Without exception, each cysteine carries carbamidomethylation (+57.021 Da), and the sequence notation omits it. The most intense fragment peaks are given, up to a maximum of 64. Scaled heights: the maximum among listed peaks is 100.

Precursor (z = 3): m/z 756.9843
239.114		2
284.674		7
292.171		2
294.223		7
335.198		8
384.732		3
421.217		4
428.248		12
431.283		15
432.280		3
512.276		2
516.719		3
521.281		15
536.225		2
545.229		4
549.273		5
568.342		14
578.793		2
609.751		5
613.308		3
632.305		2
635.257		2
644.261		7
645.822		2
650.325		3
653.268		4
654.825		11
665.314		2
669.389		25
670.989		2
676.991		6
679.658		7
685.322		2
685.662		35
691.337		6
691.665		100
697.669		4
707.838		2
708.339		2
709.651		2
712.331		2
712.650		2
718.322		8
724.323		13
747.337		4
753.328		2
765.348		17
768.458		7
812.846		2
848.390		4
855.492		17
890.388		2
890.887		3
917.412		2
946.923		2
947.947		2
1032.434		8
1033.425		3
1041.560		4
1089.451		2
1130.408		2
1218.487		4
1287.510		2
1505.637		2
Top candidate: R(+6.02)EEQTDT(+79.97)S(+79.97)DGESVTHHIR(+6.02)
Posterior probability: 0.98
Mass error: +2.8 ppm | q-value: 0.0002 | Protein's organism: Homo sapiens | Residues the ladder does not order: R1-E2, T7-S8, G10-E11, I17-R18
Peak labels: 239.114 int(TH) | 284.674 y4++ | 292.171 b2 | 294.223 y2 | 335.198 y5++ | 384.732 y6++ | 421.217 b3 | 428.248 y7++ | 431.283 y3 | 512.276 y9-H2O++ | 521.281 y9++ | 549.273 b4 | 568.342 y4 | 578.793 y10++ | 613.308 y11-H3PO4++ | 632.305 b5-H2O | 650.325 b5 | 669.389 y5 | 724.323 parent-H3PO4+++ | 747.337 b6-H2O | 765.348 b6 | 768.458 y6 | 848.390 b7-H3PO4 | 855.492 y7 | 1041.560 y9 | 1130.408 b9-H3PO4

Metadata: Organism(s): Homo sapiens. Sample conditions: strain: Jurkat (CD22BBz CAR clone) co-incubated with NALM6; material: cells; time: 15 min co-incubation; extract: phosphopeptides (TiO2 and Fe-NTA enrichment); fraction: high pH fraction 6. Proteolysis was carried out with trypsin. Measured on Q Exactive HF-X (HCD).